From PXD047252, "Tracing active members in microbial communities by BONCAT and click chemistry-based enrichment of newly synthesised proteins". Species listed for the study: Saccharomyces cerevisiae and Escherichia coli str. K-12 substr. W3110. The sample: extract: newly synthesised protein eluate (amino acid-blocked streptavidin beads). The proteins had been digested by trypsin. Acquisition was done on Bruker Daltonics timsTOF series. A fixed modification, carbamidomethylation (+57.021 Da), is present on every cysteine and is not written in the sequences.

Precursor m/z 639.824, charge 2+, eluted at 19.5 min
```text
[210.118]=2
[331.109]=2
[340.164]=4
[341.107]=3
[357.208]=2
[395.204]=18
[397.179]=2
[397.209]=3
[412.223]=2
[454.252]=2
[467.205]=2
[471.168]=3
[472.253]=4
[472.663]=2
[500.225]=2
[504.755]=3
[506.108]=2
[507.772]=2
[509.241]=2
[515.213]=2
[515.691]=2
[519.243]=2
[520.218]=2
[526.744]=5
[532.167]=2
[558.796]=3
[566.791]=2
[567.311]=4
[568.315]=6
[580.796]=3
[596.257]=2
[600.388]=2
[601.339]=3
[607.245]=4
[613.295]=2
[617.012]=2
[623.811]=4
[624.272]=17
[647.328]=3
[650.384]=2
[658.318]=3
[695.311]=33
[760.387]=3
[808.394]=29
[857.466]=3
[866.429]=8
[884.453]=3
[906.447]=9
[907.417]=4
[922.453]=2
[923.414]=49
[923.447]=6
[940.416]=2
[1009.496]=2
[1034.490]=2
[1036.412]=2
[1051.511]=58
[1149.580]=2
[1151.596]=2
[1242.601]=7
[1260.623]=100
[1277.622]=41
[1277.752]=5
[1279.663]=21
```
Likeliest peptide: QVKDLANDGYR
P(correct): 0.99
Other possibilities: none found
Calculated monoisotopic mass: 1277.6364 Da
Matched intensity: 43%
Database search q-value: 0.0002
From protein: Large ribosomal subunit protein uL3 (rplC, P60440)
Location: 36-46
Species: Escherichia coli
Precursor neutral mass: 1277.633 Da
What each peak is:
ion	m/z
y3	395.204
y10-H2O++	566.791
b5-NH3	567.311
y5-NH3	607.245
y5	624.272
y6	695.311
y7	808.394
b8-H2O	866.429
b8	884.453
y8	923.414
b9-H2O	923.447
y9-NH3	1034.490
y9	1051.511